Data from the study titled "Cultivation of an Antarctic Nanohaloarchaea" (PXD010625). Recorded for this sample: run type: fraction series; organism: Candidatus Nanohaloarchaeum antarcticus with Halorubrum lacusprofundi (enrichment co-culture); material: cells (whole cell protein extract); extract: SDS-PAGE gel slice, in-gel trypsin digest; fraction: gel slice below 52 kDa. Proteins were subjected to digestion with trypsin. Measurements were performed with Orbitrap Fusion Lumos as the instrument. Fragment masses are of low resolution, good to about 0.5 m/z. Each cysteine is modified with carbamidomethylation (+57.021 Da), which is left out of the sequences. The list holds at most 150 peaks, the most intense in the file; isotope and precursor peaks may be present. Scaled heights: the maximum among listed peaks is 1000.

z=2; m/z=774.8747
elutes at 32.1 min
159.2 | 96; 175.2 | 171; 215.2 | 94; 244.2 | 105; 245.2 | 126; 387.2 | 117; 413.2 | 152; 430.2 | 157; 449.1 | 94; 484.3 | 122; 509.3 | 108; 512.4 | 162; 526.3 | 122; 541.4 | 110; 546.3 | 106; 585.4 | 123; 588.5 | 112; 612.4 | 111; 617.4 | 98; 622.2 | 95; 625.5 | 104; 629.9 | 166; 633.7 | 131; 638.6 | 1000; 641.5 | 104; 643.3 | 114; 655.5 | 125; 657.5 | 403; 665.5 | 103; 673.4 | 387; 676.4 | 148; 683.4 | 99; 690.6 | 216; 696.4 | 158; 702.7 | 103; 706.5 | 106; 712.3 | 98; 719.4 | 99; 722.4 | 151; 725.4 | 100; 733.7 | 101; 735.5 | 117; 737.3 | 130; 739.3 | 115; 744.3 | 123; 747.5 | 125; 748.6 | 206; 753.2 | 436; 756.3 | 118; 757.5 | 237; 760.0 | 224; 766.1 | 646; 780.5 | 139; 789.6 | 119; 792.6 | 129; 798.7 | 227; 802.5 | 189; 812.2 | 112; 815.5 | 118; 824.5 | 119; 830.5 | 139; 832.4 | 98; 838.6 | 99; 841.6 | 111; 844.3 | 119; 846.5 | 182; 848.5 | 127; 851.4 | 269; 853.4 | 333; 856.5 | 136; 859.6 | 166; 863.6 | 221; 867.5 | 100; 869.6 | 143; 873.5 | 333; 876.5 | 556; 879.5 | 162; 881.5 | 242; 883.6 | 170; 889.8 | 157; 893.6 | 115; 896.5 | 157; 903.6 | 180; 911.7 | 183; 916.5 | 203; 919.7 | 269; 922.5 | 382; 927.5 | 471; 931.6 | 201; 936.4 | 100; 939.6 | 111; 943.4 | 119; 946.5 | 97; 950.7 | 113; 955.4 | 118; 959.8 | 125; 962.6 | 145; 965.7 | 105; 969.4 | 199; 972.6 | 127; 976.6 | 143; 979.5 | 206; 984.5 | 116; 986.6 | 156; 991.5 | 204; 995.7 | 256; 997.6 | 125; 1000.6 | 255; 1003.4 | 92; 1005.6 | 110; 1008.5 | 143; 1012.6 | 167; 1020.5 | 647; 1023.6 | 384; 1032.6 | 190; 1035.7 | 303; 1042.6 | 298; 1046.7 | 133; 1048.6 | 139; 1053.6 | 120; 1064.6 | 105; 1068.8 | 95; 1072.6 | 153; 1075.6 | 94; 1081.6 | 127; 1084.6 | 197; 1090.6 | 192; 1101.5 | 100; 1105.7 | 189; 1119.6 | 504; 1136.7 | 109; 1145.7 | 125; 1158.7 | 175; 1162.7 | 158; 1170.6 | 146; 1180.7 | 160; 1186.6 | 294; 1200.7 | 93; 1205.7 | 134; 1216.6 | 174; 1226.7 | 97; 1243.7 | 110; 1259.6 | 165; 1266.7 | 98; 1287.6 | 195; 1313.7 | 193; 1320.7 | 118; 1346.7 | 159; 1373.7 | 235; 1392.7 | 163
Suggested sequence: SADRVFAEFYTSR 99%
Calculated monoisotopic mass: 1547.7369 Da
Error: -1.3 ppm
Explained intensity: 26%
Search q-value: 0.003
Neutral mass: 1547.735 Da
Order not fixed by the main ion series: S1-A2
Peaks accounted for: 159.2 -> b2+; 175.2 -> y1+; 244.2 -> y2-H2O+; 245.2 -> y2-NH3+; 413.2 -> b4-NH3+; 430.2 -> b4+; 509.3 -> y4-NH3+; 512.4 -> b5-NH3+; 526.3 -> y4+; 638.6 -> y10++; 673.4 -> y5+; 676.4 -> b6+; 747.5 -> b7+; 766.1 -> precursor-H2O++; 802.5 -> y6+; 873.5 -> y7+; 876.5 -> b8+; 1020.5 -> y8+; 1023.6 -> b9+; 1119.6 -> y9+; 1186.6 -> b10+; 1287.6 -> b11+; 1373.7 -> y11-NH3+